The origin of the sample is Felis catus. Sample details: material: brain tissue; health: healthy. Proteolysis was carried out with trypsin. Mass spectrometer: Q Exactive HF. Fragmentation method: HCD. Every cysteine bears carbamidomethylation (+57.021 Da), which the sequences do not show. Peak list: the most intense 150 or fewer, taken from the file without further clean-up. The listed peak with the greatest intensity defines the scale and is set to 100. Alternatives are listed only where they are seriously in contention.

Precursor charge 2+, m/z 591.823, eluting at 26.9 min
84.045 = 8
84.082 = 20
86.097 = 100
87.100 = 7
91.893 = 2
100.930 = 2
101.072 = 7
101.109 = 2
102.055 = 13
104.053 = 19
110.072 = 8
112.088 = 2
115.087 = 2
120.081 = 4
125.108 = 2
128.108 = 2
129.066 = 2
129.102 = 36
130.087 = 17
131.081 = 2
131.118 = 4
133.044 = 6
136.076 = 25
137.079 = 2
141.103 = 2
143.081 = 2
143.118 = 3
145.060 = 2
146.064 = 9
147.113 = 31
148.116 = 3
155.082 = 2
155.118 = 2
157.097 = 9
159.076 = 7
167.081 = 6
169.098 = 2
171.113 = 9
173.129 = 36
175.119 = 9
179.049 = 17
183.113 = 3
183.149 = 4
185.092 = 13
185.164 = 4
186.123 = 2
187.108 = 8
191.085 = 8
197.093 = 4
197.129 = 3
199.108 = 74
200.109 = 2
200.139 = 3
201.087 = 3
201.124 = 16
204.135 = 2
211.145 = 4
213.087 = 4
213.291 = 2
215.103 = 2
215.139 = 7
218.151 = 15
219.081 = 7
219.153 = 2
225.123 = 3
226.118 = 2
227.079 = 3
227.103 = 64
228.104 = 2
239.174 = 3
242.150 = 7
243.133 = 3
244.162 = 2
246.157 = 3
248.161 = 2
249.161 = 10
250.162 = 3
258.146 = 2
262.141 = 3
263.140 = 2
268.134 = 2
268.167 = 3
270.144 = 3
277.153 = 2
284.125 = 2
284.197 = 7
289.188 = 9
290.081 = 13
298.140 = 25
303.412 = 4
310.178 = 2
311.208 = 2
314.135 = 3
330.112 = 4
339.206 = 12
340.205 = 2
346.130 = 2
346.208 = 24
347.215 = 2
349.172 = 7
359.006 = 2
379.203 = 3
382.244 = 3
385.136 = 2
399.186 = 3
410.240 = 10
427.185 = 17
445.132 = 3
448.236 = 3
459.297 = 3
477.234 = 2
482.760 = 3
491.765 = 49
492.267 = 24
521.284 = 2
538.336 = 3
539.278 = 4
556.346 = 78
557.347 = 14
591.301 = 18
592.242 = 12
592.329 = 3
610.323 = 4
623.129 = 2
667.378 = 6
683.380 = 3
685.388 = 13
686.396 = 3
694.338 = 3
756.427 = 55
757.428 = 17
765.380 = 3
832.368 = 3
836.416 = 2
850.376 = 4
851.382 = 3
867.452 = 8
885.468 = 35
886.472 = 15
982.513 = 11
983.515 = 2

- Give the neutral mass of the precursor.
  (m/z − 1.00728) × 2 = 1181.631 Da.

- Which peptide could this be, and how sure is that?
  - LSPEAEPLGAAK (99%)

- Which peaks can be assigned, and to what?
  84.045 E-18 immonium; 84.082 K-17 immonium; 86.097 L/I immonium; 87.100 L/I immonium isotope; 101.072 internal GA-28; 102.055 E immonium; 115.087 internal AA-28; 129.066 internal GA; 129.102 y1-18; 130.087 y1-17; 143.081 internal AA; 143.118 internal LG-28; 147.113 y1; 148.116 y1 isotope; 157.097 internal SP-28; 167.081 internal SP-18; 171.113 internal LG; 173.129 a2; 183.113 b2-18; 183.149 internal PL-28; 185.092 internal SP; 199.108 internal PE-28; 200.139 y2-18; 201.087 internal EA; 201.124 b2; 211.145 internal PL; 218.151 y2; 219.153 y2 isotope; 227.103 internal PE; 228.104 internal PE isotope; 242.150 internal LGA; 268.167 internal PLG; 289.188 y3; 298.140 internal PEA; 314.135 internal SPE; 339.206 internal PLGA; 346.208 y4; 347.215 y4 isotope; 410.240 internal PLGAA; 427.185 internal PEAE; 459.297 y5; 482.760 y10-18(2+); 491.765 y10(2+); 492.267 y10(2+) isotope; 556.346 y6; 557.347 y6 isotope; 667.378 y7-18; 685.388 y7; 686.396 y7 isotope; 756.427 y8; 757.428 y8 isotope; 867.452 y9-18; 885.468 y9; 886.472 y9 isotope; 982.513 y10; 983.515 y10 isotope

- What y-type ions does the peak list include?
  y1, y2, y3, y4, y5, y6, y7, y8, y9 and y10.

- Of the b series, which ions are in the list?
  b2.